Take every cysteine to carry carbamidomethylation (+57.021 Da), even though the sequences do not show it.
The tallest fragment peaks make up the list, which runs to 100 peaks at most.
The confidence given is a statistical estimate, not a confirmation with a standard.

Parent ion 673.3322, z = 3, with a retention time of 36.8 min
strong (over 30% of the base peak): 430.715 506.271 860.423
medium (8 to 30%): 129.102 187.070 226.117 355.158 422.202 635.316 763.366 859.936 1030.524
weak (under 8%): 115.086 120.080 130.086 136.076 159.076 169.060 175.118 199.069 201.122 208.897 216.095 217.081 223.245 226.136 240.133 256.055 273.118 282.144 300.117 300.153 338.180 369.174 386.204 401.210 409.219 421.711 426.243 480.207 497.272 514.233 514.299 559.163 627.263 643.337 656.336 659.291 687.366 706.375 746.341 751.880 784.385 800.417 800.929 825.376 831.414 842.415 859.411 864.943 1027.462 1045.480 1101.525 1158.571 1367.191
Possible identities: {"EGISEEKSQGLPQEPSFR": 0.99}
Chemical formula: C86H136N24O32
Precursor error: -0.2 ppm
Bonds covered: 12 of 17
Source protein: Zinc finger protein 397 (ZNF397, Q8NF99)
Location: 196-213
Precursor neutral mass: 2016.975 Da
Annotation:
120.080: immonium F
159.076: a2
169.060: b2-H2O
175.118: y1
187.070: b2
199.069: int(SE-H2O)
201.122: int(IS)
216.095: int(SQ)
217.081: int(SE)
226.117: int(PQ)
273.118: int(SQG)
282.144: b3-H2O
300.153: b3
355.158: int(PQE)
369.174: b4-H2O
386.204: int(SQGL)
401.210: int(KSQG)
409.219: y3
421.711: y7-H2O^2
422.202: y7-NH3^2
430.715: y7^2
506.271: y4
514.233: b10-H2O^2
627.263: b6-H2O
635.316: y5
687.366: y12^2
746.341: y6-NH3
751.880: y13^2
763.366: y6
842.415: y7-H2O
859.936: y15^2
860.423: y7
1027.462: b10-H2O
1030.524: y9
1045.480: b10
1158.571: b11

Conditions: The sample comes from Homo sapiens. Proteins were proteolysed with trypsin. Precursors were fragmented using HCD.